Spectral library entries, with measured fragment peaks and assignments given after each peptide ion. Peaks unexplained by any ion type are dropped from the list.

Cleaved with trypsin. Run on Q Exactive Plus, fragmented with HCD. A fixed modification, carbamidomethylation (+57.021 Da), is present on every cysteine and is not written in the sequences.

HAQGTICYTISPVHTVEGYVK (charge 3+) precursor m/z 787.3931
[187.14,35] <internal TI-CO>
[201.12,62] <internal IS>
[209.10,100] <b2>
[215.14,26] <internal TI>
[229.12,39] <internal VE>
[246.18,32] <y2>
[319.15,38] <b3-H2O>
[608.31,43] <b6>
[768.35,41] <b7>
[778.39,42] <y7-NH3>
[795.42,53] <y7>
[932.48,80] <y8>
[933.46,46] <y16++>
[1014.45,27] <b9-H2O>
[1015.46,34] <b9-H2O M+1>
[1032.45,37] <b9>
[1128.60,76] <y10>
[1215.62,65] <y11>
Confidence: 0.99

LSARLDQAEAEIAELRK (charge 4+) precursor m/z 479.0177
[147.11,20] <y1>
[173.09,17] <internal AE-CO>
[173.13,20] <a2>
[201.09,31] <internal AE>
[201.12,16] <b2>
[308.69,9] <y5++>
[365.23,12] <y6++>
[416.30,36] <y3>
[456.25,8] <internal ARLD>
[465.27,8] <y8++>
[545.34,36] <y4>
[616.37,100] <y5>
[656.37,15] <b6>
[729.46,53] <y6>
[858.50,28] <y7>
[929.54,29] <y8>
Confidence: 0.99